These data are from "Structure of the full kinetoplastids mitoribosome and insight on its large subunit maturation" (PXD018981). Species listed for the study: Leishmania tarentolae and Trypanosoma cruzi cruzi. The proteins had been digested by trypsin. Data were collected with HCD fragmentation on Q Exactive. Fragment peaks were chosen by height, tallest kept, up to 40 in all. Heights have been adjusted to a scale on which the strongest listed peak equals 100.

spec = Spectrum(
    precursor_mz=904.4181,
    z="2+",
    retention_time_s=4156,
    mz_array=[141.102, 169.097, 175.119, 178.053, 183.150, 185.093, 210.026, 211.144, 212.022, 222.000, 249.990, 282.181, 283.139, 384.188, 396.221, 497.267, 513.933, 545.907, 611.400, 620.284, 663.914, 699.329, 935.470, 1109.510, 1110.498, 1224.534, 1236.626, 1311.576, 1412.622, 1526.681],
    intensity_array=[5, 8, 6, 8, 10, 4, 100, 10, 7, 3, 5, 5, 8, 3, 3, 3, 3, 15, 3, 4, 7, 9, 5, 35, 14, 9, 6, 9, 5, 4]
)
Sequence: LPANTSDPTYQENMAR - 99%
Mods: none; Formula: C75H118N22O28S; Monoisotopic mass: 1806.8207 Da; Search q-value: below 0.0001; Measured neutral mass: 1806.822 Da; Order not shown by the fragments: L1-P2, P8-Q11, E12-A15
Annotation:
| m/z | ion |
|---|---|
| 175.119 | y1 |
| 183.150 | a2 |
| 211.144 | b2 |
| 282.181 | b3 |
| 283.139 | int PAN |
| 384.188 | int PANT |
| 396.221 | b4 |
| 497.267 | b5 |
| 620.284 | y5 |
| 699.329 | b7 |
| 1109.510 | y9 |
| 1224.534 | y10 |
| 1311.576 | y11 |
| 1412.622 | y12 |
| 1526.681 | y13 |